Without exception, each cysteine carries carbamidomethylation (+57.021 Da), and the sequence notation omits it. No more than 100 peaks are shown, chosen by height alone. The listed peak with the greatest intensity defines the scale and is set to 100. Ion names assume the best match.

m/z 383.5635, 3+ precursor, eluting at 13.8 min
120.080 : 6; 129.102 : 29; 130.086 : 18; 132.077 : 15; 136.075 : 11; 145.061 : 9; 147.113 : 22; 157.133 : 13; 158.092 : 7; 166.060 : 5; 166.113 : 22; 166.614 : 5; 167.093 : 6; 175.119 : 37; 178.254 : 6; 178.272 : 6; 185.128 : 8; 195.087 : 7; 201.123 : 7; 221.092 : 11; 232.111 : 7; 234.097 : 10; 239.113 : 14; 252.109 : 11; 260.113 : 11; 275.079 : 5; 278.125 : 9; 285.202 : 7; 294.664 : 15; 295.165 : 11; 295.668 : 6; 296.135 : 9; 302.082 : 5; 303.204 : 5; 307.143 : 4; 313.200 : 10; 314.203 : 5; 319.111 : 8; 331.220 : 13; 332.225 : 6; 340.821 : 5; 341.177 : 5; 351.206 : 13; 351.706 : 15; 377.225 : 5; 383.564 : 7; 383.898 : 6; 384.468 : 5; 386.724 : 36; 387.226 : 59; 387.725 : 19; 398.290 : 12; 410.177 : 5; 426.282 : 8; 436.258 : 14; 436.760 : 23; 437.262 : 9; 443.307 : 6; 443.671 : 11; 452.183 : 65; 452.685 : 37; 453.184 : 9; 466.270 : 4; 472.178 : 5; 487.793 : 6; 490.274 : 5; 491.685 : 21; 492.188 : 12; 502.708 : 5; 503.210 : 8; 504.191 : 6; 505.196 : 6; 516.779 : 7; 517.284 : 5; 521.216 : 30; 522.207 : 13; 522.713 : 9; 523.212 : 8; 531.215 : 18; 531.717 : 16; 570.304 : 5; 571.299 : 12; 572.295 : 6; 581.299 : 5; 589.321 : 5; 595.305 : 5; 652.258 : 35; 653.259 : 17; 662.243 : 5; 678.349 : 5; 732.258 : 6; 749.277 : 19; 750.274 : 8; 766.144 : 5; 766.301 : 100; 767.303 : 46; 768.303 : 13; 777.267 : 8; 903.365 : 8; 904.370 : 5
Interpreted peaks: 129.10 -> y1-H2O; 130.09 -> y1-NH3; 136.08 -> imm(Y); 147.11 -> y1; 285.20 -> a3; 303.20 -> y3; 313.20 -> b3; 383.56 -> prec+++; 383.90 -> prec+++ M+1; 398.29 -> a4; 426.28 -> b4; 466.27 -> y4; 487.79 -> y9-H2O++; 595.31 -> y5
Assignment: RGVLKEYGVK 0.90
Modifications: none
Precursor mass error: -2.3 ppm
Explained intensity: 12%
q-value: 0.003
From protein: Carbamoyl-phosphate synthase [ammonia], mitochondrial (Cps1, Q8C196)
Observed mass: 1147.669 Da

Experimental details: The sample was taken from Mus musculus. The proteins had been digested by trypsin. For these measurements the instrument was Orbitrap Fusion Lumos and fragmentation was done by HCD.